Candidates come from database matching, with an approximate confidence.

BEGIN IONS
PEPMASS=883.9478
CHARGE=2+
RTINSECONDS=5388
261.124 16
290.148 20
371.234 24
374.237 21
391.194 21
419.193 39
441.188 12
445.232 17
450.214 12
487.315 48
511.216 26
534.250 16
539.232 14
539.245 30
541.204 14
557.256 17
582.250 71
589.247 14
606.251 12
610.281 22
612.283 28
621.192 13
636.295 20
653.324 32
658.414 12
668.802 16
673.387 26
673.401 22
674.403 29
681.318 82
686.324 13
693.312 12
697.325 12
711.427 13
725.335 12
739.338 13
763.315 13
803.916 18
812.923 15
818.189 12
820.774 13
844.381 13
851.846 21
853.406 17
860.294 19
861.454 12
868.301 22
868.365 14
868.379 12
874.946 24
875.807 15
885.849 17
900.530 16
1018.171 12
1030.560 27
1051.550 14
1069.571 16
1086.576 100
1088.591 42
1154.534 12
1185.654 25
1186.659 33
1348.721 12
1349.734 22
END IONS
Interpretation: AAFEYVGENIWLGGIK
Estimated confidence: very strong, 99%
Theoretical neutral mass: 1765.9039 Da
Mass error: -12.9 ppm
Backbone bonds with an ion: 9 of 15
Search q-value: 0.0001
Measured neutral mass: 1765.881 Da
Termini: one end was not made by the enzyme
Explained peaks:
ion	m/z
y4	374.237
y5 +L	487.315
y6 +W	673.401
y8 +NI	900.530
y10 +GE	1086.576
y11 +V	1185.654
y12 +Y	1348.721
y14^2 +FE	812.923
b3 +AAF	290.148
b4 +E	419.193
b5 +Y	582.250
b6 +V	681.318
y10-NH3	1069.571
y14-H2O^2	803.916
a4	391.194
a6	653.324
precursor-H2O^2	874.946
internal AFEY	511.216
internal FEYV	539.245
y11 isotope	1186.659

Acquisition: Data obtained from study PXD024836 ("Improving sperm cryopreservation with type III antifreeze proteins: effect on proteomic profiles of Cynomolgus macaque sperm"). Recorded for this sample: organism: Macaca fascicularis; material: sperm. Peptides were generated by digestion with trypsin. The mass spectrometer used for acquisition was timsTOF Pro.